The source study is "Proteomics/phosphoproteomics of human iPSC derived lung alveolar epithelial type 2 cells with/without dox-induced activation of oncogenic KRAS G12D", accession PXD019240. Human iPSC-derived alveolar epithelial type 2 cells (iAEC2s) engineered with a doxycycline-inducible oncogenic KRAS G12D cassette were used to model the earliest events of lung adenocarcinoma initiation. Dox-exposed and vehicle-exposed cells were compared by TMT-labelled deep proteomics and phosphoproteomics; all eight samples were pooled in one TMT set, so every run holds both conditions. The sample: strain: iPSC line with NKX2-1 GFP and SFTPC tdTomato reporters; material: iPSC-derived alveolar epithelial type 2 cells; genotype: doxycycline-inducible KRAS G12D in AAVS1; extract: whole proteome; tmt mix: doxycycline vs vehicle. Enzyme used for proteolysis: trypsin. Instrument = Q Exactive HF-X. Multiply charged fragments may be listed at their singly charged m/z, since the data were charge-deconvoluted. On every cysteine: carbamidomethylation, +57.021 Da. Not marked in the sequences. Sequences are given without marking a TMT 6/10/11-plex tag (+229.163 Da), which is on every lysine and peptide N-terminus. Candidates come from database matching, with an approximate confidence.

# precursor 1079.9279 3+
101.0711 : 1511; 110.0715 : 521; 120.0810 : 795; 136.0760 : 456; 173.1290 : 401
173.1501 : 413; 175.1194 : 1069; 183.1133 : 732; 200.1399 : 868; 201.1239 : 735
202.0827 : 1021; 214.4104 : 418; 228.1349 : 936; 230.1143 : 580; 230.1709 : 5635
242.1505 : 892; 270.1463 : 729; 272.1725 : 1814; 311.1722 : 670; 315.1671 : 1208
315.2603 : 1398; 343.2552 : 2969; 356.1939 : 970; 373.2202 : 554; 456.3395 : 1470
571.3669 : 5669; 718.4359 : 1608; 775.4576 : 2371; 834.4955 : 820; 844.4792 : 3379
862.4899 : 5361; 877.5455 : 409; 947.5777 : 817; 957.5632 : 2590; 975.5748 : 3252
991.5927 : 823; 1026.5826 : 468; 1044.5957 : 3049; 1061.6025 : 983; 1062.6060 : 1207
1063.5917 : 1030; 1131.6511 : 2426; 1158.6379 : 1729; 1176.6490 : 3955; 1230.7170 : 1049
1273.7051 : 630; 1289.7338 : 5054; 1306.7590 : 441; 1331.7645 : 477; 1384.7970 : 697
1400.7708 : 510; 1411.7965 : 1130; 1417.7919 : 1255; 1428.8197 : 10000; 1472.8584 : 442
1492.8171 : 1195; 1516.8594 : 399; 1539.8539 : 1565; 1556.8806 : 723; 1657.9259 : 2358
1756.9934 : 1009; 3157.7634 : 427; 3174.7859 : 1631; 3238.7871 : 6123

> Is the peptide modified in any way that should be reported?
Yes, report oxidation on M19.

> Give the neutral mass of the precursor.
A neutral mass of 3236.762 Da follows from (m/z − 1.00728) × 3.

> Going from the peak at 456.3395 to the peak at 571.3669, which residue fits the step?
The observed gap, 115.0274, agrees with the residue mass of aspartate (D), 115.0269.

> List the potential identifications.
{"LLDFGSLSNLQVTQPTVGM[Oxidation]NFKTPR": "99%"}

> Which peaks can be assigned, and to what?
101.0711,immonium Q
120.0810,immonium F
173.1290,SL-CO internal
175.1194,y1
183.1133,SL-H2O internal
200.1399,NL-CO internal
201.1239,SL internal
202.0827,SN internal
228.1349,NL internal
230.1143,TQ internal
230.1709,intact tag
242.1505,LQ internal
272.1725,y2
315.1671,LSN internal
315.2603,a1
343.2552,b1
356.1939,y3-NH3
373.2202,y3
456.3395,b2
571.3669,b3
718.4359,b4
775.4576,b5
834.4955,a6
844.4792,b6-H2O
862.4899,b6
877.5455,y5
947.5777,a7
957.5632,b7-H2O
975.5748,b7
991.5927,y6
1044.5957,b8-H2O
1062.6060,b8
1131.6511,y8-CH4SO
1158.6379,b9-H2O
1176.6490,b9
1230.7170,y9-CH4SO
1289.7338,b10
1331.7645,y10-CH4SO
1400.7708,b11-NH3
1417.7919,b11
1428.8197,y11-CH4SO
1492.8171,y11
1516.8594,b12
1556.8806,y12-CH4SO
1657.9259,y13-CH4SO
1756.9934,y14-CH4SO

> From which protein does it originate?
Small ribosomal subunit protein eS17 (RPS17, P08708), residues 108 to 132.

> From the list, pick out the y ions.
y1, y2, y3, y5, y6 and y11.

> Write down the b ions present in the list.
b1, b2, b3, b4, b5, b6, b7, b8, b9, b10, b11 and b12.

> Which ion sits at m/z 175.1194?
m/z 175.1194 is due to y1, that is, the last residue (R), charge 1+.